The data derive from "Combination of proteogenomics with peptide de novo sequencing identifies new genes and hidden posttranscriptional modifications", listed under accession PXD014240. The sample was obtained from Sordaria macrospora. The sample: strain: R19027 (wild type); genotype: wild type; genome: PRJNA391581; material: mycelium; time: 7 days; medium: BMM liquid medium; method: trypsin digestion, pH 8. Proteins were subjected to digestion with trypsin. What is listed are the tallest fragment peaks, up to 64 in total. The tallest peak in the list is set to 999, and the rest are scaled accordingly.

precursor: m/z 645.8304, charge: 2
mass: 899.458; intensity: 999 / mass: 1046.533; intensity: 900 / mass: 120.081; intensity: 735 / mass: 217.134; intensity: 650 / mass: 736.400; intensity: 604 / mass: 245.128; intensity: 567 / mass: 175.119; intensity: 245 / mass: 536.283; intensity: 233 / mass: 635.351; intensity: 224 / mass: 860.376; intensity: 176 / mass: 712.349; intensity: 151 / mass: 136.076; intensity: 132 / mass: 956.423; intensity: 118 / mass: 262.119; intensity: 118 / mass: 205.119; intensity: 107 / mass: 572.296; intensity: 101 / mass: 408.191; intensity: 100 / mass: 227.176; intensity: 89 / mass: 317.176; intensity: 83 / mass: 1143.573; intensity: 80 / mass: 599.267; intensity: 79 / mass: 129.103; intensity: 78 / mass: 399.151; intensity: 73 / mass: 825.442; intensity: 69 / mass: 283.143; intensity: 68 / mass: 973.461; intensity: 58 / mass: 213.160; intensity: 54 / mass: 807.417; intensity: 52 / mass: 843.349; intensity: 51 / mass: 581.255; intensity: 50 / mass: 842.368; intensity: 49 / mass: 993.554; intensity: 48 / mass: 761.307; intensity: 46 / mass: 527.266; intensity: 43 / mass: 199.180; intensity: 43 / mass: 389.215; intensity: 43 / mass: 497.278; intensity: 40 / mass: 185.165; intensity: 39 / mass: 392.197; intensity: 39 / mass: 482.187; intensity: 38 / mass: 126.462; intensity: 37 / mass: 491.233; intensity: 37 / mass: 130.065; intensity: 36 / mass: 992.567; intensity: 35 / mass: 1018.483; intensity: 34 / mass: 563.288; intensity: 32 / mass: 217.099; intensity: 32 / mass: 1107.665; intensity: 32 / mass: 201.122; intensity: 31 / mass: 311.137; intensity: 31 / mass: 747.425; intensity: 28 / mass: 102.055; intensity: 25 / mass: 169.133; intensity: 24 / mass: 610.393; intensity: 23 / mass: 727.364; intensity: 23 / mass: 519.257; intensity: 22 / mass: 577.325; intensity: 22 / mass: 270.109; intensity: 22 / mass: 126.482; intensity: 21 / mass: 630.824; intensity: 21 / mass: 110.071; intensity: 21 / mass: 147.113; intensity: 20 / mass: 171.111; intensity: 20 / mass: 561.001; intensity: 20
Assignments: 175.119 y1+ +R; 389.215 y3+ +VD; 536.283 y4+ +F; 635.351 y5+ +V; 736.400 y6+ +T; 899.458 y7+ +Y; 1046.533 y8+ +F; 1143.573 y9+ +P; 572.296 y9++; 245.128 b2+ +FP; 392.197 b3+ +F; 519.257 y4-NH3+; 563.288 y9-H2O++; 217.134 a2+; 201.122 int(TV); 283.143 int(FY-CO); 311.137 int(FY); 408.191 int(PFY); 120.081 imm F; 136.076 imm Y
Proposed sequence: FPFYTVFVDR [firm, 99%]
PTMs: none
Calculated monoisotopic mass: 1289.6445 Da
Intensity explained: 72%
Bond coverage: 8 of 9
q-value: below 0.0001
Source protein: alpha-1,3-glucan synthase (SMACR_03619, A0A8S9A7H0)
Taxon: Sordaria macrospora
Residues whose order the peaks leave open: V8-D9